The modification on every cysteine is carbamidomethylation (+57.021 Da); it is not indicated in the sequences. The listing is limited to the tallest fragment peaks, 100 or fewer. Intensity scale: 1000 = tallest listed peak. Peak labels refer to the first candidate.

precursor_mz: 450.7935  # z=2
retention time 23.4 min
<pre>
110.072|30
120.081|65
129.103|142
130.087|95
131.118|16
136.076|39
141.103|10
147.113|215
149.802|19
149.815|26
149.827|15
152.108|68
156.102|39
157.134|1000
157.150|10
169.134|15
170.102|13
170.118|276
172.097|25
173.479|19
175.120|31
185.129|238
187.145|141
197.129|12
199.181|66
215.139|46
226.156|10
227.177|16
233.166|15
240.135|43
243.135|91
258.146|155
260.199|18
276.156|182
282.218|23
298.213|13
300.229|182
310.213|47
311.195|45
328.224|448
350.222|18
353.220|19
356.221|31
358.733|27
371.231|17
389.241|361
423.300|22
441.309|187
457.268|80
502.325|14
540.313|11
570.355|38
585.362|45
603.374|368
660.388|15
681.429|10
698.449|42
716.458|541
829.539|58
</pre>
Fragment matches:
y1-H2O: 129.103
y1-NH3: 130.087
y1: 147.113
a2: 157.134
b2: 185.129
internal LL-CO: 199.181
internal LE-CO: 215.139
internal LL: 227.177
internal LE: 243.135
y2-H2O: 258.146
y2: 276.156
b3: 298.213
internal LK(+86.04)-CO: 300.229
internal LK(+86.04): 328.224
y5-NH3^2: 350.222
y5^2: 358.733
y3-H2O: 371.231
y3: 389.241
internal LLK(+86.04): 441.309
internal K(+86.04)LE: 457.268
internal LK(+86.04)LE: 570.355
y4-H2O: 585.362
y4: 603.374
y5-H2O: 698.449
y5: 716.458
y6: 829.539
Match: ALLK(+86.04)LEK
Confidence in the match: high, 90%
Mods: hydroxyisobutyrylation on K4 | Molecular formula: C42H77N9O12 | Monoisotopic mass: 899.5692 Da | Error: +3.6 ppm | Bond coverage: 6 of 6 | Protein: COP9 signalosome complex subunit 1 (Gps1, Q99LD4) | Measured neutral mass: 899.572 Da | Order taken from the database: none

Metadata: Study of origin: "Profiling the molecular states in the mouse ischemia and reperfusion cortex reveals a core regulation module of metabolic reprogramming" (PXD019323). Organism: Mus musculus. For digestion, trypsin was used. Instrument: Q Exactive Plus; fragmentation: HCD.